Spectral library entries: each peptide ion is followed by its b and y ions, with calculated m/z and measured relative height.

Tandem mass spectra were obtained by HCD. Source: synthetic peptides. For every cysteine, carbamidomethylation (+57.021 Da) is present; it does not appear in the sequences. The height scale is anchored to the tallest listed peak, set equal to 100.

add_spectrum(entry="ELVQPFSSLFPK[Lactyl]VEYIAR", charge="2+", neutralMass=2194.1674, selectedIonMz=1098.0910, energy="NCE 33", data=[(1047.583,100,"y8"),(1725.921,73,"y14"),(243.134,50,"b2"),(1194.652,47,"y9"),(1481.800,26,"y12"),(1394.768,23,"y11"),(918.975,15,"b15++"),(1307.736,15,"y10"),(651.346,14,"y5"),(342.202,14,"b3"),(522.303,12,"y4"),(1628.868,11,"y13"),(175.119,10,"y1"),(950.531,5,"y7"),(246.156,5,"y2"),(750.414,4,"y6"),(470.261,4,"b4"),(1836.942,3,"b15"),(1853.980,3,"y15"),(597.830,2,"y9++"),(1148.599,1,"b10"),(863.464,1,"y14++")])

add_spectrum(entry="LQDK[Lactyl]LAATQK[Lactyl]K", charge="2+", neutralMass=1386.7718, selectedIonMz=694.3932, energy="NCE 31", data=[(718.409,100,"y6"),(1146.636,83,"y9"),(242.150,76,"b2"),(831.493,67,"y7"),(647.372,58,"y5"),(576.335,56,"y4"),(347.229,40,"y2"),(357.177,31,"b3"),(557.293,30,"b4"),(147.113,30,"y1"),(1031.609,21,"y8"),(475.287,11,"y3"),(670.377,11,"b5"),(637.851,6,"y10++"),(741.414,6,"b6"),(573.822,5,"y9++"),(516.308,3,"y8++"),(521.282,2,"b9++"),(371.211,2,"b6++"),(812.451,2,"b7"),(621.340,1,"b10++"),(1274.695,1,"y10"),(913.499,1,"b8")])

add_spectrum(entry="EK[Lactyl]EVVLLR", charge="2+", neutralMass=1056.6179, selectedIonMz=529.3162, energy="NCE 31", data=[(728.466,100,"y6"),(500.355,61,"y4"),(175.119,56,"y1"),(599.424,53,"y5"),(401.287,44,"y3"),(288.203,18,"y2"),(330.166,14,"b2"),(459.209,11,"b3"),(558.277,4,"b4"),(464.795,1,"y7++"),(928.583,1,"y7"),(250.681,1,"y4++"),(657.345,1,"b5")])

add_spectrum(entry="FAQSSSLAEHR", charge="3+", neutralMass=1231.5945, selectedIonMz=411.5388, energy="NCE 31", data=[(312.178,100,"y2"),(512.258,85,"y4"),(175.119,76,"y1"),(886.438,53,"y8"),(441.220,51,"y3"),(799.406,27,"y7"),(443.723,26,"y8++"),(712.374,26,"y6"),(219.113,25,"b2"),(400.206,23,"y7++"),(625.342,22,"y5"),(256.632,16,"y4++"),(347.171,14,"b3"),(313.174,14,"y5++"),(356.690,11,"y6++"),(543.270,9,"y10++"),(221.114,7,"y3++"),(507.752,6,"y9++"),(434.203,1,"b4"),(521.235,1,"b5")])

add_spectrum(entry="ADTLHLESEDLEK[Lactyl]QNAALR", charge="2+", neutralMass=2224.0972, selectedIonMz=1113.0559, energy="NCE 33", data=[(538.262,100,"b5"),(175.119,94,"y1"),(1574.766,91,"y13"),(288.119,78,"b3"),(1445.723,69,"y12"),(1114.621,68,"y9"),(651.346,62,"b6"),(1687.850,46,"y14"),(780.389,35,"b7"),(872.495,29,"y7"),(359.240,28,"y3"),(672.379,28,"y6"),(1229.648,26,"y10"),(1001.537,26,"y8"),(288.203,22,"y2")])

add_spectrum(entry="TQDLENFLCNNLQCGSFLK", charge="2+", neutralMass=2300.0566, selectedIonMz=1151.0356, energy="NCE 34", data=[(345.140,100,"b3"),(711.349,52,"y6"),(230.114,49,"b2"),(551.319,33,"y5"),(1340.609,30,"y11"),(1453.693,27,"y12"),(1180.578,21,"y10"),(839.408,19,"y7"),(1066.535,19,"y9"),(260.197,15,"y2"),(407.265,14,"y3"),(952.492,13,"y8"),(147.113,12,"y1"),(458.225,11,"b4"),(1600.761,11,"y13"),(587.267,10,"b5"),(848.378,9,"b7"),(494.297,8,"y4"),(1714.804,5,"y14")])

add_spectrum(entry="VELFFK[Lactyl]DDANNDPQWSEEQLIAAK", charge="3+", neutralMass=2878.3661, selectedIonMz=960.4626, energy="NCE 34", data=[(289.187,100,"y3"),(229.118,97,"b2"),(988.531,95,"y9"),(1174.610,76,"y10"),(342.202,58,"b3"),(147.113,49,"y1"),(1399.722,46,"y12"),(402.271,39,"y4"),(218.150,38,"y2"),(901.499,32,"y8"),(515.355,27,"y5"),(700.364,25,"y12++"),(772.456,19,"y7"),(489.271,16,"b4"),(951.482,13,"b7"),(643.414,12,"y6"),(1480.659,12,"b12"),(1066.509,12,"b8"),(1302.669,11,"y11"),(836.455,11,"b6"),(636.339,10,"b5"),(1137.546,7,"b9"),(1251.589,5,"b10")])

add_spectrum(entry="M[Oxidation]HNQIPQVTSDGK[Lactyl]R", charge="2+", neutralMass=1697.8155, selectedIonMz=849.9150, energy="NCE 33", data=[(1059.543,100,"y9"),(527.203,22,"b4"),(432.257,21,"y3"),(285.102,18,"b2"),(1414.729,15,"y12"),(640.287,14,"b5"),(1172.627,11,"y10"),(175.119,8,"y1"),(1300.686,7,"y11"),(399.145,6,"b3"),(735.363,5,"y6"),(634.315,3,"y5"),(834.432,2,"y7"),(962.490,2,"y8"),(547.283,2,"y4"),(530.275,2,"y9++"),(776.397,1,"y13++")])

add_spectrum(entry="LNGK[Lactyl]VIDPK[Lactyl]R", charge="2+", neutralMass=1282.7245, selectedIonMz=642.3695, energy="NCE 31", data=[(472.288,100,"y3"),(700.399,65,"y5"),(799.467,59,"y6"),(587.315,43,"y4"),(175.119,37,"y1"),(228.134,26,"b2"),(1056.605,21,"y8"),(285.156,21,"b3"),(999.583,12,"y7"),(485.272,9,"b4"),(400.237,8,"y6++"),(455.256,8,"b8++"),(584.340,7,"b5"),(528.806,3,"y8++"),(1109.620,2,"b9"),(585.828,2,"y9++"),(697.424,1,"b6"),(555.314,1,"b9++"),(375.235,1,"y2")])

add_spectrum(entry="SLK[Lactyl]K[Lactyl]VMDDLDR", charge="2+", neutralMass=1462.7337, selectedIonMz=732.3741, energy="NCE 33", data=[(863.393,100,"y7"),(1063.509,91,"y8"),(764.324,75,"y6"),(401.239,64,"b3"),(175.119,36,"y1"),(1263.625,32,"y9"),(403.230,23,"y3"),(633.284,22,"y5"),(518.257,21,"y4"),(632.316,21,"y9++"),(201.123,13,"b2"),(290.146,8,"y2"),(601.356,7,"b4"),(700.424,3,"b5")])

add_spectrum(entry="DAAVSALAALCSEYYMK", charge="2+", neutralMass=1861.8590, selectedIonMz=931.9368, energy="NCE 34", data=[(258.108,100,"b3"),(187.071,78,"b2"),(147.113,38,"y1"),(604.280,36,"y4"),(1235.543,35,"y10"),(1093.469,35,"y8"),(1164.506,30,"y9"),(357.177,26,"b4"),(441.217,25,"y3"),(1506.697,23,"y13"),(980.385,23,"y7"),(278.153,21,"y2"),(820.355,19,"y6"),(1348.628,18,"y11"),(1419.665,15,"y12")])